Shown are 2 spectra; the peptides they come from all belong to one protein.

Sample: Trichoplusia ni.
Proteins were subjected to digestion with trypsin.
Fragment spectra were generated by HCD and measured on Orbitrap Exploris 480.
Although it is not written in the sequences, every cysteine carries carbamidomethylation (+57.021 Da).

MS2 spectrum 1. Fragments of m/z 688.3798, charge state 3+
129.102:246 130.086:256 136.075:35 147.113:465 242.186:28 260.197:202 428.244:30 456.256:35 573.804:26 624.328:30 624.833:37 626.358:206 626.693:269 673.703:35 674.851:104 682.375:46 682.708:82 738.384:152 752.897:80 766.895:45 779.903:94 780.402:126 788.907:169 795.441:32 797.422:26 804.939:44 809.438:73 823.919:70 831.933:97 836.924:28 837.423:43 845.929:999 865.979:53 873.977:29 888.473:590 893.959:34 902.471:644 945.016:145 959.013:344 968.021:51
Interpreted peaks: y1 +K at 147.11; y2 +L at 260.20; y16+++ at 626.36; b4 at 456.26; b8++ at 428.24; b10++ +YQ at 573.80; b11++ +T at 624.33; b13++ +EV at 738.38; b14++ +T at 788.91; b15++ +N at 845.93; b16++ +L at 902.47; b17++ +L at 959.01; y1-H2O at 129.10; y1-NH3 at 130.09; y2-H2O at 242.19; y14-H2O++ at 795.44; y15-NH3++ at 873.98; b14-H2O++ at 779.90; b14-NH3++ at 780.40; b15-H2O++ at 836.92; b15-NH3++ at 837.42; b16-NH3++ at 893.96; p-H2O+++ at 682.38; p-NH3+++ at 682.71; imm Y at 136.08; b11++ isotope at 624.83; y16+++ isotope at 626.69
Peptide candidates:
* GEIRVGSRYQTEVTNLLK [99%]

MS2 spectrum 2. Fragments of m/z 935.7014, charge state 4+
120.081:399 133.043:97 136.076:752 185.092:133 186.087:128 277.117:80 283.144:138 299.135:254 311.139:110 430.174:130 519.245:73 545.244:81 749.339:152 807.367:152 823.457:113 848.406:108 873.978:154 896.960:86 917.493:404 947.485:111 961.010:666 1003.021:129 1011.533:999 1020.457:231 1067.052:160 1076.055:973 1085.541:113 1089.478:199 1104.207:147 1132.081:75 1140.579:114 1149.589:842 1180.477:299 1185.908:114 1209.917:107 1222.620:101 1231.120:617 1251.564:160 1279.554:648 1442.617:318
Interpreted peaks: y13++ at 823.46; y14++ +T at 873.98; y15++ +S at 917.49; y16++ +S at 961.01; y17++ +T at 1011.53; y18++ +E at 1076.06; y19++ +F at 1149.59; y20++ +Y at 1231.12; y27+++ at 1104.21; y29+++ +NM at 1185.91; b2 +[+42.0106]-AA at 185.09; b3 +N at 299.14; b4 +M at 430.17; b6 +YR at 749.34; b7 +V at 848.41; b9 +GD at 1020.46; b10 +C at 1180.48; b11 +V at 1279.55; b12 +Y at 1442.62; y17-NH3++ at 1003.02; y18-H2O++ at 1067.05; y19-H2O++ at 1140.58; a11 at 1251.56; int(AN) at 186.09; int(FE) at 277.12; int(YF-CO) at 283.14; int(YF) at 311.14; imm F at 120.08; imm C(cam) at 133.04; imm Y at 136.08
Peptide candidates:
* [+42.0106]-AANMYRVGDCVYFETSSTSPYQIRRIEELNK [99%]

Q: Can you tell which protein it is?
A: Metastasis-associated protein MTA3 (LOC113504993, A0A7E5WRR6).

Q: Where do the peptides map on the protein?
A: AANMYRVGDCVYFETSSTSPYQIRRIEELNK (2-32), GEIRVGSRYQTEVTNLLK (185-202).

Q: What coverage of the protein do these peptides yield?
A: 6% of the sequence (49 out of 843 residues).